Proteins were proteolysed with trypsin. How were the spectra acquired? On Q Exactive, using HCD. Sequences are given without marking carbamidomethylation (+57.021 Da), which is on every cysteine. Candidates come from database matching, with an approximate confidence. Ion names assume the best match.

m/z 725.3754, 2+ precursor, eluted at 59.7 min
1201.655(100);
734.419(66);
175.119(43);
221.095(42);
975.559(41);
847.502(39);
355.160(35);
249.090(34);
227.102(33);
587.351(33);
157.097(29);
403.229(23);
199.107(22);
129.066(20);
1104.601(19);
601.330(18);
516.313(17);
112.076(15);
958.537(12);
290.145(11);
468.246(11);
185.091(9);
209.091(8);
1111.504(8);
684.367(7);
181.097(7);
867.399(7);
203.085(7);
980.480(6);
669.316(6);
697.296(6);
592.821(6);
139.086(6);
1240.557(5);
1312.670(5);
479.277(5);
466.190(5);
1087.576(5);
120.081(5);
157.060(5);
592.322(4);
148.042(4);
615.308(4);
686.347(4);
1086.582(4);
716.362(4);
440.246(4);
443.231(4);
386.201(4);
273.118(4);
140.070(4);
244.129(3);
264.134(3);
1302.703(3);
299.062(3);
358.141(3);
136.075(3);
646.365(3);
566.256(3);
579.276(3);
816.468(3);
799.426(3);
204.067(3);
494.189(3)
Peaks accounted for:
175.119,y1
290.145,y2
403.229,y3
516.313,y4
587.351,y5
734.419,y6
847.502,y7
975.559,y8
1104.601,y9
1201.655,y10
601.330,y10^2
1302.703,y11
249.090,b2
273.118,y2-NH3
386.201,y3-NH3
958.537,y8-NH3
479.277,y8-H2O^2
1086.582,y9-H2O
1087.576,y9-NH3
592.322,y10-H2O^2
592.821,y10-NH3^2
185.091,b2-CH4SO
221.095,a2
716.362,prec-H2O^2
181.097,int(TP-H2O)
199.107,int(TP)
209.091,int(PE-H2O)
227.102,int(PE)
355.160,int(PEQ)
468.246,int(PEQL)
615.308,int(PEQLF)
686.347,int(PEQLFA)
120.081,imm. F
Putative peptide: M[Oxidation]TPEQLFAILDR (0.99)
Modifications: oxidation on M1; Formula: C64H104N16O20S; Bond coverage: 11 of 11; Measured neutral mass: 1448.736 Da; Order taken from the database: none